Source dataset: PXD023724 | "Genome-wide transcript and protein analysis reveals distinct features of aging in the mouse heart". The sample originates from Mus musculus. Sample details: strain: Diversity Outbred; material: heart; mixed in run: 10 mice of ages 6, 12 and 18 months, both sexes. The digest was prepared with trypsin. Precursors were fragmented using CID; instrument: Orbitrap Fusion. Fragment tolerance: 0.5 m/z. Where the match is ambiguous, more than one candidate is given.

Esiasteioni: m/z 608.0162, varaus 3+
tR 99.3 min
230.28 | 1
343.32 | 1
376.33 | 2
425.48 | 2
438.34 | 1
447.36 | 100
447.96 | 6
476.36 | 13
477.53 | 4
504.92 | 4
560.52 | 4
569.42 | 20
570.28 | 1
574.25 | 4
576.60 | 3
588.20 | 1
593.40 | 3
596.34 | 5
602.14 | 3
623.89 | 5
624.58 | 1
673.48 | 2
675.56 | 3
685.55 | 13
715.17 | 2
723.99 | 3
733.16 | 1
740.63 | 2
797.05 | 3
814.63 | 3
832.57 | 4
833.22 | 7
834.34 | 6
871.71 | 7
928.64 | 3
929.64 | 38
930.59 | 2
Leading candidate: [TMT6plex]-LLNDEDPVVVTK[TMT6plex], carrying a sodium ion in place of a proton (+21.982 Da) at an undetermined site, 0.90
From protein: Junction plakoglobin (Jup, Q02257) | Protein positions: 150-161
Fragment assignments: 376.33 -> y1, 476.36 -> b6++, 504.92 -> y7++, 560.52 -> y8-H2O++, 569.42 -> y8++, 576.60 -> y3, 623.89 -> b9++, 673.48 -> b10++, 675.56 -> y4, 685.55 -> b4, 715.17 -> b11-H2O++, 723.99 -> b11++, 740.63 -> y11++, 814.63 -> b5, 871.71 -> y6